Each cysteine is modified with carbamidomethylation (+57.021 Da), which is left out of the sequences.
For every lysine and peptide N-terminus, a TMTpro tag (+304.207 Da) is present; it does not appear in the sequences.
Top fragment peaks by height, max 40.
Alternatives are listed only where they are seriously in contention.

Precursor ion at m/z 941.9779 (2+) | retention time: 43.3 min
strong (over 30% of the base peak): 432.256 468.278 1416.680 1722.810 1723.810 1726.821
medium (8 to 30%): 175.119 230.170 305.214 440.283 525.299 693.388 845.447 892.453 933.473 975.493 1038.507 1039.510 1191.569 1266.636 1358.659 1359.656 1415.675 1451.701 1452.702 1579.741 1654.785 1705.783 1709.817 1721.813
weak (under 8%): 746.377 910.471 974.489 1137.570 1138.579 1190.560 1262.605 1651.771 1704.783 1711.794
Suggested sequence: YGPASEEVQADSGIR
Probability correct: 99%
Molecular formula: C74[13C]7H128N20[15N]2O29
Monoisotopic mass: 1881.9393 Da
Precursor mass error: +1.0 ppm
Explained intensity: 37%
Bonds covered: 8 of 14
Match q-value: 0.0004
Protein match: Rho guanine nucleotide exchange factor 12 (Arhgef12, Q8R4H2)
Peak annotations:
- y4, 432.26
- b1, 468.28
- y1, 175.12
- b2, 525.30
- a1, 440.28
- y14, 1415.68
- b11, 1451.70
- intact tag, 305.21
- b7 isotope, 1039.51
- y8, 845.45
- y13, 1358.66
- b7, 1038.51
- b4, 693.39
- b8 isotope, 1138.58
- y9, 974.49
- b8, 1137.57
- y7, 746.38
- y11, 1190.56

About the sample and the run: Material from Mus musculus was analysed. The sample: extract: streptavidin-enriched biotinylated proteins; fraction: fraction 2. Protease used: trypsin. Fragmentation technique: HCD.